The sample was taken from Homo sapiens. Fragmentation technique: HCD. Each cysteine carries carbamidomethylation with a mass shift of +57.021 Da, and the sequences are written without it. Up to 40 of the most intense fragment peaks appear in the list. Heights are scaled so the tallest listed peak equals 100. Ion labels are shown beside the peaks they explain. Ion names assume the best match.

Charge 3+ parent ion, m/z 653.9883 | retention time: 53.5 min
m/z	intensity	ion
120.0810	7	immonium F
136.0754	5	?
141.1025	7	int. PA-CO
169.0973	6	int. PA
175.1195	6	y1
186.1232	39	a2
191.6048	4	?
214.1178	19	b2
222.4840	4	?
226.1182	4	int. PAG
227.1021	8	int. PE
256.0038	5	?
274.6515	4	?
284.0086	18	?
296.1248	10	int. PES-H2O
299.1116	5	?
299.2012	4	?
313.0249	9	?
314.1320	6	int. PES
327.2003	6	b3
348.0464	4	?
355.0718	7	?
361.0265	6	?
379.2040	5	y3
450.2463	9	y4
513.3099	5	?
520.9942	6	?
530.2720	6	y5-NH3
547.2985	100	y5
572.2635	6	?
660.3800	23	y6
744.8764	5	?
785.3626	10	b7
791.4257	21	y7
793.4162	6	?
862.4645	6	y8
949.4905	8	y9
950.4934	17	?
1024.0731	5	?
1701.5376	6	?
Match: NVLDDLDPESAMLPAGFR (99%)
Modified residues: none
Molecular formula: C85H134N22O29S
Monoisotopic mass: 1958.9408 Da
Explained intensity: 70%
Bond coverage: 11 of 17
Protein: Tropomodulin-2 (TMOD2, Q9NZR1)
Location: 34-51
Precursor neutral mass: 1958.943 Da
Order not shown by the fragments: N1-V2, D4-D7, P8-E9, G16-F17